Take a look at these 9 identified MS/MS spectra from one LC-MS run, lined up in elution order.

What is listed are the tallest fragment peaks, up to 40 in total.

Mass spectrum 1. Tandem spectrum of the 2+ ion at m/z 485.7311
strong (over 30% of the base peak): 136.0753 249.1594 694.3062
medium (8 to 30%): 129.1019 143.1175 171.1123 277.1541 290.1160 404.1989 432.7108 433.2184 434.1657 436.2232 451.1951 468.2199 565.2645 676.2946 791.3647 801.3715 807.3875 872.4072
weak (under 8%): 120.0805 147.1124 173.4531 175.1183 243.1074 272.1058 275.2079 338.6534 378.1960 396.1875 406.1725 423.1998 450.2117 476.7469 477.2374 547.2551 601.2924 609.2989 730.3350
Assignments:
y1-H2O 129.1019
imm(Y) 136.0753
y1 147.1124
a2 249.1594
y2 275.2079
b2 277.1541
int. C[+58.0055]K 290.1160
y5-H2O²⁺ 338.6534
y6²⁺ 404.1989
y3 436.2232
y4-H2O 547.2551
y4 565.2645
y5-H2O 676.2946
y5 694.3062
y6 807.3875
Plausible peptides:
#1 YIEEC[+58.0055]KK (90%)
Measured neutral mass: 969.448 Da

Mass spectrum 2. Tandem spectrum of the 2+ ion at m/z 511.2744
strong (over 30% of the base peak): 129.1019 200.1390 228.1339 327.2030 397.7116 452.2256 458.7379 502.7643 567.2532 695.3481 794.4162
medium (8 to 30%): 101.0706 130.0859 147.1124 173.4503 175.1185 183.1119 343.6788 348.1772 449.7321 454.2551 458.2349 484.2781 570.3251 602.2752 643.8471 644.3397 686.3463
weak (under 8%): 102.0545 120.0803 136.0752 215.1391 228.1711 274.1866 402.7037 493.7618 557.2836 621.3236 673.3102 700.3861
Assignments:
imm(Y) 136.0752
y1 175.1185
a2 200.1390
b2 228.1339
int. VK 228.1711
b3 327.2030
y6²⁺ 348.1772
y7²⁺ 397.7116
y4 452.2256
y8²⁺ 454.2551
prec-NH3²⁺ 502.7643
y5 567.2532
b5 570.3251
y6 695.3481
y7 794.4162
Plausible peptides:
#1 NLVKDYGGR (99%)
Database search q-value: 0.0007
Measured neutral mass: 1020.534 Da
Stretches of unproven order: Y6-G8

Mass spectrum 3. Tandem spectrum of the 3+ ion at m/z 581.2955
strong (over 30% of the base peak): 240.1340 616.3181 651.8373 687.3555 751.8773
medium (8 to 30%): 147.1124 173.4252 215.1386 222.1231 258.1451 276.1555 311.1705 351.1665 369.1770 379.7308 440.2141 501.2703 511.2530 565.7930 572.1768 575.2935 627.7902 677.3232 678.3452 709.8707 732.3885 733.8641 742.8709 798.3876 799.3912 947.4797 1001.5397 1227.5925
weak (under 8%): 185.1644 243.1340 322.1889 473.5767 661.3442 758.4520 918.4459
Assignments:
y1 147.1124
int. IE-CO 215.1386
b2-H2O 222.1231
b2 240.1340
int. IE 243.1340
y2-H2O 258.1451
y2 276.1555
b3-H2O 351.1665
b3 369.1770
y6²⁺ 379.7308
b4 440.2141
y8²⁺ 501.2703
b5 511.2530
y9²⁺ 565.7930
prec-H2O³⁺ 575.2935
y10²⁺ 616.3181
b11²⁺ 627.7902
y11²⁺ 651.8373
b12²⁺ 677.3232
y12-H2O²⁺ 678.3452
y12²⁺ 687.3555
b13²⁺ 733.8641
y13-H2O²⁺ 742.8709
y13²⁺ 751.8773
y6 758.4520
b14²⁺ 798.3876
y8 1001.5397
Plausible peptides:
#1 (-17.03)-QKEAATENENRVIEK (99%)
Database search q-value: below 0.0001
Measured neutral mass: 1740.865 Da
Stretches of unproven order: Q1-K2, N8-E9, N10-R11

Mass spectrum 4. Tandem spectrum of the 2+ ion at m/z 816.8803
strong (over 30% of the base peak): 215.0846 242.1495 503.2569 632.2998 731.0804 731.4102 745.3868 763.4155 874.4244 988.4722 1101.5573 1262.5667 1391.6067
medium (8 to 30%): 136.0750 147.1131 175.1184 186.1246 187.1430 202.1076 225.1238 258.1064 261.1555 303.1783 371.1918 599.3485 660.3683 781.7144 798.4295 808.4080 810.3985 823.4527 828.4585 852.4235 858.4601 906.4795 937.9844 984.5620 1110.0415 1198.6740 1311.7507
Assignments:
y1 175.1184
b2-NH3 225.1238
b2 242.1495
int. QE 258.1064
y3 303.1783
b3 371.1918
y5 503.2569
y6 632.2998
y7 745.3868
y8 874.4244
y9 988.4722
y10 1101.5573
y11 1262.5667
y12 1391.6067
Plausible peptides:
#1 LQEC[+58.0055]INELEAEGAR (90%)
Measured neutral mass: 1631.746 Da

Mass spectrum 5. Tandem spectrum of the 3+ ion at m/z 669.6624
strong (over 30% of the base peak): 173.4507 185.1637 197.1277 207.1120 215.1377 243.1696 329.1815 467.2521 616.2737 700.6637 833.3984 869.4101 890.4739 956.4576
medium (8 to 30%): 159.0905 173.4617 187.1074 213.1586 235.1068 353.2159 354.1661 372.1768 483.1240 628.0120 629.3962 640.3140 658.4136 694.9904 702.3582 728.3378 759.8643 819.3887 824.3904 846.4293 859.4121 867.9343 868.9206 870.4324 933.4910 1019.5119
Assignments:
a2 215.1377
y2-NH3 243.1696
b3-H2O 354.1661
b3 372.1768
b4-H2O 467.2521
y6 629.3962
y11²⁺ 640.3140
b6 728.3378
y8 890.4739
y9 1019.5119
Plausible peptides:
#1 EIELQDPYENM(+15.99)GAQLIK (90%)
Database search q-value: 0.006
Measured neutral mass: 2005.965 Da
Stretches of unproven order: E1-E3, L4-D6, P7-Y8, N10-M11, G12-K17

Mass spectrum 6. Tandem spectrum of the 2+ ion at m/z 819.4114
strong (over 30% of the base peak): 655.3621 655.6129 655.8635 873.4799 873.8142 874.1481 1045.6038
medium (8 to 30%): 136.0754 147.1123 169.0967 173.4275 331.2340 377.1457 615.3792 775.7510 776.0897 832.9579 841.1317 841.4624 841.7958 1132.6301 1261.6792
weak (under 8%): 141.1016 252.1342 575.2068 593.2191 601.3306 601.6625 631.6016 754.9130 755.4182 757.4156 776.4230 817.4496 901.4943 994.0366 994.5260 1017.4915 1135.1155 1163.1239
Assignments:
y1 147.1123
y3 331.2340
b4 377.1457
b6-H2O 575.2068
b6 593.2191
y6 615.3792
y10 1045.6038
y11 1132.6301
y12 1261.6792
Plausible peptides:
#1 FGGDESPSFVNGILAK (90%)
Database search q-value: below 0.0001
Measured neutral mass: 1636.808 Da
Stretches of unproven order: F1-D4, P7-V10, N11-I13, L14-A15

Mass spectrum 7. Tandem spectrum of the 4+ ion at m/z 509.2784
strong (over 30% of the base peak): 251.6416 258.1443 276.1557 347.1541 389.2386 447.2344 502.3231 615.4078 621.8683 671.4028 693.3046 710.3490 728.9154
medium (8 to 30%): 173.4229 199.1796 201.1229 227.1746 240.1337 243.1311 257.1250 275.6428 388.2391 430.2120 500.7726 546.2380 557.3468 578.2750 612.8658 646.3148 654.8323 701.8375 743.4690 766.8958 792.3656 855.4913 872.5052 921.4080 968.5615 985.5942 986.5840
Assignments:
int. II-CO 199.1796
int. II 227.1746
y2-H2O 258.1443
y2 276.1557
b6²⁺ 347.1541
y3 389.2386
b4-NH3 430.2120
b4 447.2344
y4 502.3231
y9²⁺ 557.3468
b5 578.2750
y10-H2O²⁺ 612.8658
y5 615.4078
y10²⁺ 621.8683
b11²⁺ 646.3148
y11²⁺ 671.4028
b6 693.3046
b12-NH3²⁺ 701.8375
b12²⁺ 710.3490
y12²⁺ 728.9154
y6 743.4690
b13²⁺ 766.8958
b7 792.3656
y7 872.5052
b8 921.4080
y8-NH3 968.5615
y8 985.5942
Plausible peptides:
#1 FKGNMDVEKLEQIILEK (99%)
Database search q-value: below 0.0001
Measured neutral mass: 2033.084 Da
Stretches of unproven order: F1-N4, E16-K17

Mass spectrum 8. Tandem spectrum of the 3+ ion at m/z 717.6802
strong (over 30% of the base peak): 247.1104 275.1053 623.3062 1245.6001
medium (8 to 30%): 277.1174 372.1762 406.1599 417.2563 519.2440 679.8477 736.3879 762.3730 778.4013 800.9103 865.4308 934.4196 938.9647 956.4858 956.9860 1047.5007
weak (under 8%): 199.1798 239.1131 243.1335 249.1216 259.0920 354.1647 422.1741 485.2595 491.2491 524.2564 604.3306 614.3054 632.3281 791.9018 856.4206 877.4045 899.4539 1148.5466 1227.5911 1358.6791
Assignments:
int. EI 243.1335
a2 247.1104
int. FE-CO 249.1216
int. EE 259.0920
b2 275.1053
int. FE 277.1174
int. EEI-H2O 354.1647
int. EEI 372.1762
int. FEE 406.1599
y3 417.2563
b3 422.1741
int. EEII 485.2595
int. IFEE 519.2440
y9²⁺ 524.2564
y11-H2O²⁺ 614.3054
y11²⁺ 623.3062
y12²⁺ 679.8477
y13²⁺ 736.3879
y6 762.3730
y14-H2O²⁺ 791.9018
y14²⁺ 800.9103
y15-H2O²⁺ 856.4206
y15²⁺ 865.4308
y7 877.4045
y8 934.4196
y16²⁺ 938.9647
y9 1047.5007
y10 1148.5466
y11-H2O 1227.5911
y11 1245.6001
y12 1358.6791
Plausible peptides:
#1 C[+58.0055]IFEEIIPTIGDTEDNRK (90%)
Measured neutral mass: 2150.019 Da

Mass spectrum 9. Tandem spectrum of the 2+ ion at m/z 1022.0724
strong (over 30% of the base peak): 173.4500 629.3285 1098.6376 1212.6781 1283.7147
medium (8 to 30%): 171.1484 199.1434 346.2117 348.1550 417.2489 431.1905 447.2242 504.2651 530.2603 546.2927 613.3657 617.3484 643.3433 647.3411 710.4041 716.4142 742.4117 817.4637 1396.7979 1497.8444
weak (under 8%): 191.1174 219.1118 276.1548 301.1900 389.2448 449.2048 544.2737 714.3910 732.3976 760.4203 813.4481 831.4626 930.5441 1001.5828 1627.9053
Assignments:
a2 171.1484
int. FA-CO 191.1174
b2 199.1434
int. FA 219.1118
y2 276.1548
b3 346.2117
int. FAE 348.1550
b4 417.2489
int. VFAE 447.2242
int. FAET 449.2048
y4 504.2651
b5 546.2927
y5 617.3484
b6-H2O 629.3285
b6 647.3411
y6 716.4142
b7-H2O 742.4117
b7 760.4203
b8-H2O 813.4481
y7 817.4637
b8 831.4626
y8 930.5441
y9 1001.5828
y10 1098.6376
y11 1212.6781
y12 1283.7147
y13 1396.7979
y14 1497.8444
Plausible peptides:
#1 VVFAETIANPALTVLDIEK (99%)
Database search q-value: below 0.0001
Measured neutral mass: 2042.130 Da
Stretches of unproven order: D16-I17, E18-K19

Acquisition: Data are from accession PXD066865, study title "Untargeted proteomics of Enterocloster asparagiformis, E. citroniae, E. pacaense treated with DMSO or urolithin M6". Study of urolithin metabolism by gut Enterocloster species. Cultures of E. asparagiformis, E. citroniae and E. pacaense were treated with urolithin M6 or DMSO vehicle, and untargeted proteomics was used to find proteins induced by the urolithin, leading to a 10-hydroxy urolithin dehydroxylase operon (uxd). Conditions of this sample: material: cell lysate; treatment: vehicle (DMSO); time: 4 h. The protein sample was treated with trypsin for digestion. Recorded on Orbitrap Fusion.